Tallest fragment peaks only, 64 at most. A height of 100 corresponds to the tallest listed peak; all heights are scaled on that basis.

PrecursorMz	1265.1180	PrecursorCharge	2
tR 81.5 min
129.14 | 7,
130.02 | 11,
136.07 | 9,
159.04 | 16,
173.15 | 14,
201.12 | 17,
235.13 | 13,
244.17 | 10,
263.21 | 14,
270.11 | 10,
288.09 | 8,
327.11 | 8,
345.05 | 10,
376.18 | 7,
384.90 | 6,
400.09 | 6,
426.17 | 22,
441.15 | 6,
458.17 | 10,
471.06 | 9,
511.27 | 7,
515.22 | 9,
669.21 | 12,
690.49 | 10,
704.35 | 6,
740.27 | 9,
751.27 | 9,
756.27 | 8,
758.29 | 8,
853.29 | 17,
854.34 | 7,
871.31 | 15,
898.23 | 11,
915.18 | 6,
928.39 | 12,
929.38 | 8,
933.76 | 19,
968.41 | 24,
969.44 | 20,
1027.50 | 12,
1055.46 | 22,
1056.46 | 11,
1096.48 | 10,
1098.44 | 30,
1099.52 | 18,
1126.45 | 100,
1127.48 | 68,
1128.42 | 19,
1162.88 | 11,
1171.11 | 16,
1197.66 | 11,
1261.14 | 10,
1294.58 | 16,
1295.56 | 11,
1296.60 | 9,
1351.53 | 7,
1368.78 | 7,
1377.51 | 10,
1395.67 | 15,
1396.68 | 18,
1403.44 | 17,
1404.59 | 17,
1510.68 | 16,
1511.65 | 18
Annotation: b2 +YV (263.21), b3 +L (376.18), b7 (853.29), b8 +D (968.41), b9 +S (1055.46), b10 +A (1126.45), b12 +PA (1294.58), b13 +T (1395.67), b14 +D (1510.68), b14(2+) (756.27), b23(2+) (1171.11), y4-H2O (458.17), y5-H2O (515.22), a2 (235.13), a10 (1098.44), imm. W (159.04), b7+i (854.34), b9+i (1056.46), b10+i (1127.48), b12+i (1295.56), b14+i (1511.65)
Best candidate: YVLTGRYDSAPATDGSGTALGWTVA 99%
Modified residues: none | Chemical formula: C112H169N29O38 | Theoretical neutral mass: 2528.2183 Da | Error: +1.2 ppm | Matched intensity: 48% | Backbone bonds with an ion: 10 of 24 | Species: Streptomyces avidinii | Neutral mass: 2528.221 Da | Cleavage: one end was not made by the enzyme | Order not fixed by the main ion series: Y1-V2, T4-Y7, P11-A12, G15-T23, V24-A25

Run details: Digestion of the proteins employed trypsin. Spectra from Orbitrap Fusion, fragmentation method HCD. Fragment masses are of low resolution, good to about 0.5 m/z.